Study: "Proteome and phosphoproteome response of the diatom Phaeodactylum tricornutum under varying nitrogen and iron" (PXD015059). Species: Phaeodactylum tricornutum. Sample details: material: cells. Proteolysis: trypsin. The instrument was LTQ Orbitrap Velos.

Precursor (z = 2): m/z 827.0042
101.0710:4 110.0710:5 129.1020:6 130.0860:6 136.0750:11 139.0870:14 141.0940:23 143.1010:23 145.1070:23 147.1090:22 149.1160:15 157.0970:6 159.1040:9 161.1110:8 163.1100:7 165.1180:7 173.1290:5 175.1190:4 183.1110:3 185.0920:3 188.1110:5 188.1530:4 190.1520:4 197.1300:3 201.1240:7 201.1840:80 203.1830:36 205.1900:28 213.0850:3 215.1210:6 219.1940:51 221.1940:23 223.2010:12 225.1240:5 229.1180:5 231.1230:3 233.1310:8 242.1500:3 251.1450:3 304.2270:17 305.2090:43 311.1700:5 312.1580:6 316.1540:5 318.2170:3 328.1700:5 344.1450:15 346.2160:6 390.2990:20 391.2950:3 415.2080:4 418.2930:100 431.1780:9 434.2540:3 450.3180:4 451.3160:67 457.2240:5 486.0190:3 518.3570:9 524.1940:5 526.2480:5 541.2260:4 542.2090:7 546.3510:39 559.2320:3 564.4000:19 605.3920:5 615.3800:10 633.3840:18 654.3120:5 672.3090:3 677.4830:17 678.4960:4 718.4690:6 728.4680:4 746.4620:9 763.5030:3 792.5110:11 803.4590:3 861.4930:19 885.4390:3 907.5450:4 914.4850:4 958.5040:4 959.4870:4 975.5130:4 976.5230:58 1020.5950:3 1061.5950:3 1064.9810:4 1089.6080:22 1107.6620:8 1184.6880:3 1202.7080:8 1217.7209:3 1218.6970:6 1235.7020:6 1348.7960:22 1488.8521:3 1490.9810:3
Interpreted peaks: 451.32 (y1 +K[+304.2054]); 564.40 (y2 +L); 677.48 (y3 +L); 792.51 (y4 +D); 907.55 (y5 +D); 1107.66 (y7 +SL); 1235.70 (y8 +Q); 418.29 (b1 +[+304.2054]-I); 546.35 (b2 +Q); 633.38 (b3 +S); 746.46 (b4 +L); 861.49 (b5 +D); 976.52 (b6 +D); 1089.61 (b7 +L); 1202.71 (b8 +L); 1217.72 (y8-H2O); 1218.70 (y8-NH3); 615.38 (b3-H2O); 728.47 (b4-H2O); 958.50 (b6-H2O); 959.49 (b6-NH3); 1184.69 (b8-H2O); 390.30 (a1); 518.36 (a2); 605.39 (a3); 718.47 (a4); 344.15 (internal-LDD); 431.18 (internal-SLDD); 457.22 (internal-LDDL); 101.07 (imm(Q)); 305.21 (cleaved tag)
Peptide candidates:
1) [+304.2054]-IQSLDDLLK[+304.2054]: confident
Modified residues: an iTRAQ 8-plex tag on the N-terminus and an iTRAQ 8-plex tag on K9
Precursor error: -1.9 ppm
Cleavages seen: 8 of 8
Species: Phaeodactylum tricornutum
Measured neutral mass: 1651.994 Da
Residues the ladder does not order: none